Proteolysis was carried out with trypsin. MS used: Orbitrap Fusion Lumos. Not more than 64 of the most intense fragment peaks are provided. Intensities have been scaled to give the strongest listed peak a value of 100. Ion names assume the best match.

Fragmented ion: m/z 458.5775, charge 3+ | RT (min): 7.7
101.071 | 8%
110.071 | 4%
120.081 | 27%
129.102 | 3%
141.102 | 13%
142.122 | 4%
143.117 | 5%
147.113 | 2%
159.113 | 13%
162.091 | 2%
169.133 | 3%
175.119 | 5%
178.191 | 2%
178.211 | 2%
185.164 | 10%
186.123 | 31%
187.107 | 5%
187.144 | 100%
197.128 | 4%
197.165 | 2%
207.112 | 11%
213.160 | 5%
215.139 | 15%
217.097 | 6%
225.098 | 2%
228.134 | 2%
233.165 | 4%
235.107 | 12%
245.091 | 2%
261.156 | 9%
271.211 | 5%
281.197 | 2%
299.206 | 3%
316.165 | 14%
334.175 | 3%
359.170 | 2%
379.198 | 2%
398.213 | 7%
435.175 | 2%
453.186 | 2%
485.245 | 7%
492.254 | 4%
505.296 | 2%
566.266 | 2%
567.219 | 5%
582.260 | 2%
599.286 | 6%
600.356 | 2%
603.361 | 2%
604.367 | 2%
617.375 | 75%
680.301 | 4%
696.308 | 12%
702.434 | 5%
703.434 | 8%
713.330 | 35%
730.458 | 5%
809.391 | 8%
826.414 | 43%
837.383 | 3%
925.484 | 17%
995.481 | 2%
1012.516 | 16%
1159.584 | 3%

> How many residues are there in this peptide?
12 residues in total.

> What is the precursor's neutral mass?
Multiplying (m/z − 1.00728) by 3 gives a neutral mass of 1372.711 Da.

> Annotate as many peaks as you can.
Imm-H = 110.071 | Imm-F = 120.081 | y1-18 = 129.102 | y1 = 147.113 | int SV-28 = 159.113 | int VI-28 = 185.164 | int SV = 187.107 | a2 = 187.144 | b2-18 = 197.128 | int FS-28 = 207.112 | int VI = 213.160 | b2 = 215.139 | int FS-18 = 217.097 | int SH = 225.098 | int IN = 228.134 | int FS = 235.107 | y2 = 261.156 | int FSV-18 = 316.165 | int FSV = 334.175 | y3 = 398.213 | int NNSH = 453.186 | y4 = 485.245 | y5-17 = 582.260 | y5 = 599.286 | y6-17 = 696.308 | y6 = 713.330 | y7-17 = 809.391 | y7 = 826.414 | y8 = 925.484 | y9-17 = 995.481 | y9 = 1012.516 | y10 = 1159.584

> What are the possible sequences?
- TLFSVINNSHNK (almost certain)

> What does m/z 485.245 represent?
At m/z 485.245: y4, corresponding to the last 4 residues (SHNK), charge 1+.